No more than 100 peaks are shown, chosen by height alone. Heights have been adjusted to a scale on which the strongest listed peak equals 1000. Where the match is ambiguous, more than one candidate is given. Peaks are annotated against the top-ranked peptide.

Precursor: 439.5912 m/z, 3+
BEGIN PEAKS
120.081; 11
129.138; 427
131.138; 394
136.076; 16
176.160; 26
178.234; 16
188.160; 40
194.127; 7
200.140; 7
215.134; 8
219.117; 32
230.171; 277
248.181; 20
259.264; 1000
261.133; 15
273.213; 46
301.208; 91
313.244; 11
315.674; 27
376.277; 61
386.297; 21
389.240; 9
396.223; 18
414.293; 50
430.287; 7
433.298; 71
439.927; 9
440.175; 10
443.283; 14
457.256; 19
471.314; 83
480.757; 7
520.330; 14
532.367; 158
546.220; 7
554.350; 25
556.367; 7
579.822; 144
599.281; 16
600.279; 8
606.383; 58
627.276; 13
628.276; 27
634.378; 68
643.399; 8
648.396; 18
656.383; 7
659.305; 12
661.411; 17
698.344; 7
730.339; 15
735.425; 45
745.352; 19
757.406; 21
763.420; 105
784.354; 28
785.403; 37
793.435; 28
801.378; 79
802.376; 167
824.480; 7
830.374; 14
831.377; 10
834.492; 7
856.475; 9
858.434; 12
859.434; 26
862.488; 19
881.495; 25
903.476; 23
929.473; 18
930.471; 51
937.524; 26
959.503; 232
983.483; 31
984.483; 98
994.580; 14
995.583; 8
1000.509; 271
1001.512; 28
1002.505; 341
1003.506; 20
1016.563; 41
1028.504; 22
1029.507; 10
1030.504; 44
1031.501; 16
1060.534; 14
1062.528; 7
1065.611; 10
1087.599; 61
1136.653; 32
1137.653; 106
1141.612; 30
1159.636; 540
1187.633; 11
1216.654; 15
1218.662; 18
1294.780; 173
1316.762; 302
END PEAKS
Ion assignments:
reporter 129.138
reporter 131.138
precursor+ 1316.762
cleaved tag 230.171
y(3)+ 532.367
b(1)+ 301.208
b(3)+ 471.314
y(2)+ 433.298
b(4)+ 634.378
y(1)+ 376.277
a(4)+ 606.383
b(2)+ 414.293
a(1)+ 273.213
y(7)+ 1016.563
b(5)+ 785.403
y(6)+ 903.476
a(2)+ 386.297
a(5)+ 757.406
immonium Y 136.076
Candidate sequences:
* (tmt)-ALGYEVGK(tmt), carrying a sodium ion in place of a proton (+21.982 Da) at an undetermined site: 40%
Observed mass: 1315.752 Da

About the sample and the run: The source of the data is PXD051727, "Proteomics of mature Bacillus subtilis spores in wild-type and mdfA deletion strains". The sample originates from Bacillus subtilis PY79. Sample details: strain: PY79; material: mature spores; extract: high pH reversed-phase peptide fraction; fraction: 4. Protein digestion was performed with trypsin. Instrument used: Orbitrap Fusion.